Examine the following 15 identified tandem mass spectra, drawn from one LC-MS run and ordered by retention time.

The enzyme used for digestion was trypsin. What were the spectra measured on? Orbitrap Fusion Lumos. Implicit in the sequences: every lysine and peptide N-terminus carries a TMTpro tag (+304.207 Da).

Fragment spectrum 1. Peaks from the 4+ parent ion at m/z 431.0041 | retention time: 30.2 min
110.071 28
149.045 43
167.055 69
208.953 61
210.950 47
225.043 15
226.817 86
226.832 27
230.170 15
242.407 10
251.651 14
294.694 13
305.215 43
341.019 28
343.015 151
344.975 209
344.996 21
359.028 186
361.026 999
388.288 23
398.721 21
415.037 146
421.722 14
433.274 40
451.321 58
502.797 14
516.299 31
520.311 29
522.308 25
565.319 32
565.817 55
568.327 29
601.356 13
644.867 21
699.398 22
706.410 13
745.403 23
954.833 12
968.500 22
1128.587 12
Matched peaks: 451.321 is y1, 305.215 is whole tag, 433.274 is b1, 516.299 is y6++, 520.311 is b2, 110.071 is immonium H, 644.867 is y9++, 601.356 is y8++, 294.694 is y2++
Peptide matches: {"QSGIGRETHK": 0.90}
Precursor mass error: -0.2 ppm
Intensity explained: 10%
Residues whose order the peaks leave open: G3-I4, G5-T8

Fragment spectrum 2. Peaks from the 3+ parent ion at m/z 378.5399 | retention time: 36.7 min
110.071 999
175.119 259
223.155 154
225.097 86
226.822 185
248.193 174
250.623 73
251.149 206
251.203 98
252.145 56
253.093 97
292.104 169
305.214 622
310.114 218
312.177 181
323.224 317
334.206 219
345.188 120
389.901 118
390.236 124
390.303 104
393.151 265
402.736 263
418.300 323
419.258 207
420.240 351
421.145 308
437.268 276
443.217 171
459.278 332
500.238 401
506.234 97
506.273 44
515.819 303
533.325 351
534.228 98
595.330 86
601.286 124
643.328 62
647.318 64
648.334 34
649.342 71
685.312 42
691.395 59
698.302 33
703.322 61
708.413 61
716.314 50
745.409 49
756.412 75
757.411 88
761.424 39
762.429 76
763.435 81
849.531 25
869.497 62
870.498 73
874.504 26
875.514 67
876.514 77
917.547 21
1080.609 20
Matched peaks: 110.071 is immonium H, 305.214 is whole tag, 500.238 is y4, 533.325 is b2, 418.300 is b1, 175.119 is y1, 312.177 is y2, 443.217 is y3, 601.286 is y5, 390.303 is a1, 250.623 is y4++, 691.395 is b4, 716.314 is y6, 698.302 is y6-H2O
Peptide matches: {"LDTGMHR": 0.99}
Precursor mass error: -0.4 ppm
Intensity explained: 38%
Residues whose order the peaks leave open: none

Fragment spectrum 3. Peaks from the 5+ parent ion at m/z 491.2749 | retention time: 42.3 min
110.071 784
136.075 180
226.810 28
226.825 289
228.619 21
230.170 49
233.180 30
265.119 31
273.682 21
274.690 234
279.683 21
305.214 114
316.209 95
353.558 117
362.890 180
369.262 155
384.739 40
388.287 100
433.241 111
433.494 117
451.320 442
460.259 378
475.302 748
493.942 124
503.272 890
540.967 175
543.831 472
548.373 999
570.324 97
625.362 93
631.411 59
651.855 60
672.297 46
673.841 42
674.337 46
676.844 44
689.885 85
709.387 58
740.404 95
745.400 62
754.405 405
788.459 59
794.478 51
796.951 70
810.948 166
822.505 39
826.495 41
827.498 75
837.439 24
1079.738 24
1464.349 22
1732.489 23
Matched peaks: 548.373 is y2, 503.272 is b7+++, 110.071 is immonium H, 475.302 is b3++, 543.831 is b4++, 451.320 is y1, 754.405 is b7++, 460.259 is b6+++, 274.690 is y2++, 136.075 is immonium Y, 362.890 is b4+++, 540.967 is b8+++, 810.948 is b8++, 369.262 is b1++, 305.214 is whole tag, 625.362 is b5++, 689.885 is b6++, 745.400 is b7-H2O++, 631.411 is y3-CH4SO
Peptide matches: {"KPDHYEEIHM[+15.9949]PK": 0.99}
Precursor mass error: -0.8 ppm
Intensity explained: 76%
Residues whose order the peaks leave open: P2-D3, H9-M10

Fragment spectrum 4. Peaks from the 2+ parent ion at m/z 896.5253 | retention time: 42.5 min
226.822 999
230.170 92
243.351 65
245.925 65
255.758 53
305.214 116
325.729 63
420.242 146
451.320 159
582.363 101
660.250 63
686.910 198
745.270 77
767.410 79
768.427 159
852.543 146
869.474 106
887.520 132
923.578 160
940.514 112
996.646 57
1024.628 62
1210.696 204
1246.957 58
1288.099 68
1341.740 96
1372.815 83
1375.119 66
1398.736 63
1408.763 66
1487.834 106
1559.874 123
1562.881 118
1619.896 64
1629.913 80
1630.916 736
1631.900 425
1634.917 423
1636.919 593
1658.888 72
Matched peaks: 1210.696 is b6, 686.910 is y7++, 923.578 is b3, 451.320 is y1, 768.427 is y4, 420.242 is b1, 852.543 is b2, 887.520 is precursor-H2O++, 305.214 is whole tag, 940.514 is y6, 869.474 is y5, 582.363 is y2, 1341.740 is b7, 1372.815 is y7, 1024.628 is b4
Peptide matches: {"DKATGEMK": 0.99}
Precursor mass error: -1.2 ppm
Intensity explained: 30%
Residues whose order the peaks leave open: G5-E6

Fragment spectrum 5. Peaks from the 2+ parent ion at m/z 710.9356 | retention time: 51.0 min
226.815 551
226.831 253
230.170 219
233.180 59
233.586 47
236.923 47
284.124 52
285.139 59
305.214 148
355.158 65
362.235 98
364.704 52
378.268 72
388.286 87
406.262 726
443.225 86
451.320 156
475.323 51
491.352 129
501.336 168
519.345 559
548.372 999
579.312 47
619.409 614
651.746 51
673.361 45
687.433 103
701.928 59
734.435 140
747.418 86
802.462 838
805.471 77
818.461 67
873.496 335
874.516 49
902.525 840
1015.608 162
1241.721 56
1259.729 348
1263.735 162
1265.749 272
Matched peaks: 548.372 is y2, 902.525 is y6, 802.462 is b5, 406.262 is b1, 619.409 is y3, 519.345 is b2, 873.496 is b6, 501.336 is b2-H2O, 1015.608 is y7, 451.320 is y1, 305.214 is whole tag, 734.435 is y4, 491.352 is a2, 687.433 is b4, 805.471 is y5, 378.268 is a1, 355.158 is internal-PADA, 701.928 is precursor-H2O++, 284.124 is internal-PAD
Peptide matches: {"TLPADAPK": 0.99}
Precursor mass error: -1.1 ppm
Intensity explained: 69%
Residues whose order the peaks leave open: none

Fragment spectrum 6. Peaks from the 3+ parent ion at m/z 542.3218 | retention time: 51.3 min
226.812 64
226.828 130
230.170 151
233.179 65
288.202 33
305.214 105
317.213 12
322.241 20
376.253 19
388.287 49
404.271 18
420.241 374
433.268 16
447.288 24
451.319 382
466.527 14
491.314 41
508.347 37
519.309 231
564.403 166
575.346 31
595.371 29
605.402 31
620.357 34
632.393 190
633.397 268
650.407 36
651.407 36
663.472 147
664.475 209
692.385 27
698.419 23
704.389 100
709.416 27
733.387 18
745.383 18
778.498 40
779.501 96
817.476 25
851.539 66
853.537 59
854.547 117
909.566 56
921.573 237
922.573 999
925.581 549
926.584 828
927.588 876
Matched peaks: 451.319 is y1, 921.573 is y6, 305.214 is whole tag, 704.389 is b4, 491.314 is y2-NH3, 508.347 is y2, 575.346 is b3, 595.371 is y3, 709.416 is y4, 692.385 is y4-NH3, 817.476 is b5, 447.288 is b2, 376.253 is b1
Peptide matches: {"AAQEIVNSGK": 0.90}
Precursor mass error: -0.3 ppm
Intensity explained: 15%
Residues whose order the peaks leave open: none

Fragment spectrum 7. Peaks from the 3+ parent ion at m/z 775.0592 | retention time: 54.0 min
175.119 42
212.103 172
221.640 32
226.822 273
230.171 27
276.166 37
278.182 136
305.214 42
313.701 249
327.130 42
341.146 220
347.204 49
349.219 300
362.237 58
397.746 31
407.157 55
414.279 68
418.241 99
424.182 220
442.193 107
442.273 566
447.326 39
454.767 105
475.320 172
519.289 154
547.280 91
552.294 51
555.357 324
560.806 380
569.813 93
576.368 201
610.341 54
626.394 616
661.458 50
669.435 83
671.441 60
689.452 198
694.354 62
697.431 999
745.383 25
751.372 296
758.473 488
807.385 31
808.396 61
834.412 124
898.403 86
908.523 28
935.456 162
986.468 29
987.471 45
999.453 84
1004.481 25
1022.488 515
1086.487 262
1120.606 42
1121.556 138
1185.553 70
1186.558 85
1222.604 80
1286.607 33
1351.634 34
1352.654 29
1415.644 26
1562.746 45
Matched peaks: 697.431 is b4, 626.394 is b3, 442.273 is b1, 1022.488 is y10-CH4SO, 560.806 is b8-H2O++, 555.357 is b2, 349.219 is b4++, 751.372 is y7, 1086.487 is y10, 313.701 is b3++, 341.146 is internal-PNE, 212.103 is internal-PN, 935.456 is y9-CH4SO, 519.289 is b7++, 1121.556 is y11-CH4SO, 278.182 is b2++, 834.412 is y8-CH4SO, 442.193 is internal-PNET, 454.767 is b6++, 418.241 is y4, 569.813 is b8++, 547.280 is y5, 898.403 is y8, 1186.558 is y11 13C, 999.453 is y9, 669.435 is a4, 1222.604 is y12-CH4SO, 1185.553 is y11, 414.279 is a1, 694.354 is y6, 610.341 is b9-H2O++, 347.204 is y3, 1562.746 is y15-CH4SO, 1120.606 is b8-H2O, 305.214 is whole tag, 175.119 is y1, 276.166 is y2, 1286.607 is y12, 221.640 is b1++, 397.746 is b5++, 908.523 is b6, 1415.644 is y13
Peptide matches: {"HIAAPNETVSTM[+15.9949]GFEAATR": 0.99}
Precursor mass error: -1.8 ppm
Intensity explained: 76%
Residues whose order the peaks leave open: none

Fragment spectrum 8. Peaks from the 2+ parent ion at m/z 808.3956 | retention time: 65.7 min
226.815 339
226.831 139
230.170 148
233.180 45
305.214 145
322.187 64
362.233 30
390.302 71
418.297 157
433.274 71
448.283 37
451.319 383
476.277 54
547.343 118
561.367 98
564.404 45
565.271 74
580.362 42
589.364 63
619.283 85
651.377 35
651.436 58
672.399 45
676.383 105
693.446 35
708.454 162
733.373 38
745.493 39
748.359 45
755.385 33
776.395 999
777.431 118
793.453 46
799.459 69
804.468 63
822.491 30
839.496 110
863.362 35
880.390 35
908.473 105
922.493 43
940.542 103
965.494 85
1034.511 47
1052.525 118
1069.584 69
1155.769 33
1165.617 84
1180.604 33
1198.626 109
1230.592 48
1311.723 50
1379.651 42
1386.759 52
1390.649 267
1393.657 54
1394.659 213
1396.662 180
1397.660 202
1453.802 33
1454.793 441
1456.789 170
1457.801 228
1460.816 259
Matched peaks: 776.395 is precursor-CH4SO++, 305.214 is whole tag, 561.367 is a3, 565.271 is y4, 322.187 is y2, 589.364 is b3, 476.277 is b2, 672.399 is b4-CH4SO, 448.283 is a2, 880.390 is y6, 863.362 is y6-NH3, 362.233 is b1
Peptide matches: {"GNIM[+15.9949]WENEFR": 0.90}
Precursor mass error: -1.2 ppm
Intensity explained: 23%
Residues whose order the peaks leave open: W5-E6, N7-E8, F9-R10
Further peaks fit a co-eluting peptide: IEETMGSIK [z=2] - 451.319 is y1, 547.343 is b2, 564.404 is y2, 651.436 is y3, 676.383 is b3, 708.454 is y4, 777.431 is b4, 839.496 is y5, 908.473 is b5, 940.542 is y6, 965.494 is b6, 1052.525 is b7, 1069.584 is y7, 1198.626 is y8

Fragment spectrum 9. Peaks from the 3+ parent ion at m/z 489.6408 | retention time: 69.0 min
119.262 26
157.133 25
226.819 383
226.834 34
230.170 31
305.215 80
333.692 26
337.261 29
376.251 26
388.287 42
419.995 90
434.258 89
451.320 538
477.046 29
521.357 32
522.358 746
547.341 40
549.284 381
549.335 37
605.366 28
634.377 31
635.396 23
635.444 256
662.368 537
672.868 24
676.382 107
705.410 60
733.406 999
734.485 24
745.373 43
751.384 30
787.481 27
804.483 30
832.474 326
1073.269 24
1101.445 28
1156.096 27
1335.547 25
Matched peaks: 733.406 is b4, 522.358 is y2, 451.320 is y1, 662.368 is b3, 549.284 is b2, 832.474 is b5, 635.444 is y3, 434.258 is b1, 305.215 is whole tag, 705.410 is a4, 634.377 is a3, 804.483 is a5
Peptide matches: {"EDLAVLAK": 0.99}
Precursor mass error: +0.3 ppm
Intensity explained: 76%
Residues whose order the peaks leave open: none

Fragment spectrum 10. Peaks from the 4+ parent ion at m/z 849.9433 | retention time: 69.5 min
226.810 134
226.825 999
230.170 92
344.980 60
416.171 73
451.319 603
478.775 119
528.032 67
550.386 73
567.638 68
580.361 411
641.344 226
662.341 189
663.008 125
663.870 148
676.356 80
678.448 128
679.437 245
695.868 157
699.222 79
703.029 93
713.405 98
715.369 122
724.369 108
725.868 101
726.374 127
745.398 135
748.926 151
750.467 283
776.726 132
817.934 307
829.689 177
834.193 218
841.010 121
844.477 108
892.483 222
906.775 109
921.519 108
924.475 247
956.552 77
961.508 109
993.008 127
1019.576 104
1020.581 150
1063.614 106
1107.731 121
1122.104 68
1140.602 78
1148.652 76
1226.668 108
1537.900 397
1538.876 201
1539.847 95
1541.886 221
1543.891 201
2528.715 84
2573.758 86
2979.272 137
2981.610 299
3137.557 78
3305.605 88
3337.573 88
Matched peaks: 451.319 is y1, 580.361 is y2, 750.467 is y4, 924.475 is b14++, 679.437 is y3, 662.341 is b15+++, 695.868 is b9++, 745.398 is b10++, 993.008 is b15++, 906.775 is b21+++, 1226.668 is y8, 724.369 is b16+++, 1063.614 is y7, 956.552 is b6-CH4SO
Peptide matches: {"M[+15.9949]RPSLDIEQVATGEHWYGQQAVEK": 0.90}
Precursor mass error: +0.3 ppm
Intensity explained: 29%
Residues whose order the peaks leave open: M1-Q9, A11-E14, G18-Q20

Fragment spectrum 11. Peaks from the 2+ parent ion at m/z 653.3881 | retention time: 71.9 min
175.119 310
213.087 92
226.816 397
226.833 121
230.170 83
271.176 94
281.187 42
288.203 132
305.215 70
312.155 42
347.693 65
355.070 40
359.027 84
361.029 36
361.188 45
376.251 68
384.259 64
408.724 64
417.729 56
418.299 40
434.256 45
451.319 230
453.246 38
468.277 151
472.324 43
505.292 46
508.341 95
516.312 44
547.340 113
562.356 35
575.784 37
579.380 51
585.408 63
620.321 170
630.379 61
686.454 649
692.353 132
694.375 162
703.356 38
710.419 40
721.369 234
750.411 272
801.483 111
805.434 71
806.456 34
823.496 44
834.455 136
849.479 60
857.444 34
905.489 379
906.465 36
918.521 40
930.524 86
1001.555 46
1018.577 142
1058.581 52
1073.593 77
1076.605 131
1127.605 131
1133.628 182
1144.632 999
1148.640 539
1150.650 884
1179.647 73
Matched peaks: 686.454 is y6, 905.489 is b6, 175.119 is y1, 721.369 is b4, 620.321 is b3, 1018.577 is b7, 834.455 is b5, 288.203 is y2, 801.483 is y7, 271.176 is y2-NH3, 930.524 is y8, 305.215 is whole tag, 376.251 is b1, 384.259 is y3-NH3, 585.408 is y5, 505.292 is b2, 472.324 is y4, 703.356 is b4-H2O, 806.456 is a5
Peptide matches: {"AEDTLALLR": 0.99}
Precursor mass error: -0.6 ppm
Intensity explained: 32%
Residues whose order the peaks leave open: none

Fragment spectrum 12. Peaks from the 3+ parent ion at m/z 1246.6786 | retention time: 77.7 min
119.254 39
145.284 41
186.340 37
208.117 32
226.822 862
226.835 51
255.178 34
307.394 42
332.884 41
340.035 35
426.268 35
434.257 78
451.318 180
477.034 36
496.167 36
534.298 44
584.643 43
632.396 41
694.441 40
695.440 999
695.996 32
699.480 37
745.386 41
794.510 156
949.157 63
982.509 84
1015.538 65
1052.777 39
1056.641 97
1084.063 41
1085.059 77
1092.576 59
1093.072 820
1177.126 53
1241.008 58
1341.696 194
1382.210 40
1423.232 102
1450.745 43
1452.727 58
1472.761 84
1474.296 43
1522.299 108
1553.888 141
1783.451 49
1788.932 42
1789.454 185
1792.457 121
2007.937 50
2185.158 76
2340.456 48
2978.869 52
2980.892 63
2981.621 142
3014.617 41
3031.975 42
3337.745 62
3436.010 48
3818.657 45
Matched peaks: 695.440 is y3, 1093.072 is b13++, 1341.696 is b18++, 451.318 is y1, 794.510 is y4, 1553.888 is y11, 1522.299 is b21++, 1423.232 is b19++, 1056.641 is y6, 1472.761 is b20++, 434.257 is b1, 1452.727 is b9, 1241.008 is precursor-NH3+++, 1177.126 is b15++, 632.396 is b3, 1084.063 is b13-H2O++
Peptide matches: {"EVVEQEYRDQGKDPATLDYVVPFK": 0.90}
Precursor mass error: +0.2 ppm
Intensity explained: 51%
Residues whose order the peaks leave open: E4-D9, Q10-D13, P14-A15, T16-D18, P22-F23

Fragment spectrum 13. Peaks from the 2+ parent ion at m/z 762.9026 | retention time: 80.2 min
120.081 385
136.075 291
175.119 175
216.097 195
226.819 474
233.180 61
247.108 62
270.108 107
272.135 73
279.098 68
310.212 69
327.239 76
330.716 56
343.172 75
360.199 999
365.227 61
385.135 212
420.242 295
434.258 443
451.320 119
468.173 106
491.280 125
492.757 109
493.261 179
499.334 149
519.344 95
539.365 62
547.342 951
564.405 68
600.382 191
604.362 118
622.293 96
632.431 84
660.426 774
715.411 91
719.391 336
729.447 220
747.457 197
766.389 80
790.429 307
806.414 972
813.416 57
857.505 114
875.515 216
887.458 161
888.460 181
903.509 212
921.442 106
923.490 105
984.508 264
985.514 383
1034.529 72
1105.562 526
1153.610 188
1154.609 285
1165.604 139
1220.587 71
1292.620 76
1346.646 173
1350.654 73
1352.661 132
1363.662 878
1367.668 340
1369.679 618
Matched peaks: 360.199 is y3, 806.414 is y7, 1105.562 is y10, 120.081 is immonium F, 719.391 is b4, 790.429 is b5, 420.242 is b1, 875.515 is a6, 903.509 is b6, 175.119 is y1, 1165.604 is b8, 491.280 is b2, 604.362 is b3, 921.442 is y8, 622.293 is y5, 343.172 is y3-NH3, 272.135 is y2-NH3, 1034.529 is y9
Peptide matches: {"DAIDALFDANR": 0.99}
Precursor mass error: +0.1 ppm
Intensity explained: 35%
Residues whose order the peaks leave open: F7-D8, A9-N10

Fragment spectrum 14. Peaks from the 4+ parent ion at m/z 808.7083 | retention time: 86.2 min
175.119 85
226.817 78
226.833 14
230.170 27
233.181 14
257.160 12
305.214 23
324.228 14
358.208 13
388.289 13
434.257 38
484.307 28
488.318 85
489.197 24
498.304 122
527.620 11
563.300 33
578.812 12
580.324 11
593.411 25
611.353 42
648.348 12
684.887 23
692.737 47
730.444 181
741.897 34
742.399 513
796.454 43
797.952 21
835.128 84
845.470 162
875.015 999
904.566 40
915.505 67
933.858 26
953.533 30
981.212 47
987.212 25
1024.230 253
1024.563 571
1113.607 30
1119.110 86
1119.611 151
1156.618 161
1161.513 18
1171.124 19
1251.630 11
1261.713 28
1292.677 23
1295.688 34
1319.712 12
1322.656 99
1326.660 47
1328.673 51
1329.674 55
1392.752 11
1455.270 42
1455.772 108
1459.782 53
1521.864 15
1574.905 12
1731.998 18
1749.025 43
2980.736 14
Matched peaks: 875.015 is y15++, 742.399 is b7++, 730.444 is y6, 845.470 is y7, 1156.618 is y10, 1119.611 is y19++ 13C, 498.304 is b3++, 1119.110 is y19++, 175.119 is y1, 488.318 is y4, 915.505 is b18+++, 692.737 is b12+++, 796.454 is b15+++, 1749.025 is y15, 611.353 is b5++, 434.257 is b1, 1295.688 is y11-NH3, 563.300 is b2, 593.411 is internal-PILLR, 489.197 is internal-PEFD, 684.887 is b6++, 305.214 is whole tag, 1731.998 is y15-NH3, 1521.864 is y13-NH3, 324.228 is internal-PIL, 358.208 is y3-NH3, 578.812 is y10++, 648.348 is y11-NH3++, 257.160 is y2-NH3
Peptide matches: {"EEKPEFDPILLRPVDDLELTVR": 0.99}
Precursor mass error: -0.2 ppm
Intensity explained: 61%
Residues whose order the peaks leave open: P4-E5, P8-R12, P13-D15, L17-E18, L19-V21

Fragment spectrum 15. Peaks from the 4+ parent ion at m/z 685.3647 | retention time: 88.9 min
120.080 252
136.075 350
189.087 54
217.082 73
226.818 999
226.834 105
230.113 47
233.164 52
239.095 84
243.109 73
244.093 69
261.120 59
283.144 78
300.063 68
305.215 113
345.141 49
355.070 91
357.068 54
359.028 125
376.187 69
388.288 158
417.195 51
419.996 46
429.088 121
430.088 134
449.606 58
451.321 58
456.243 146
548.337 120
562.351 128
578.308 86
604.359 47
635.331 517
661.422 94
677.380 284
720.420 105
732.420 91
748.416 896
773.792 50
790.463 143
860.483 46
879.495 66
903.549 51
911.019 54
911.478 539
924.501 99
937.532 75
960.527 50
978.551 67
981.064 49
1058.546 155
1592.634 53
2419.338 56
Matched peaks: 748.416 is b5, 911.478 is b6, 635.331 is b4, 136.075 is immonium Y, 677.380 is internal-DKE, 120.080 is immonium F, 1058.546 is b7, 790.463 is internal-IDKE, 562.351 is internal-KE, 548.337 is internal-DK, 305.215 is whole tag, 720.420 is a5, 924.501 is b11++, 661.422 is internal-IDK, 578.308 is b3, 243.109 is y2-H2O, 217.082 is internal-DT, 244.093 is y2-NH3, 376.187 is internal-FID, 261.120 is y2, 189.087 is internal-ST, 417.195 is internal-STLD, 345.141 is y3-NH3, 230.113 is internal-TQ
Peptide matches: {"SGEGLYFIDKELSTLDTQN": 0.90}
Precursor mass error: -0.4 ppm
Intensity explained: 59%
Residues whose order the peaks leave open: S1-E3, I8-E11, L12-T17, Q18-N19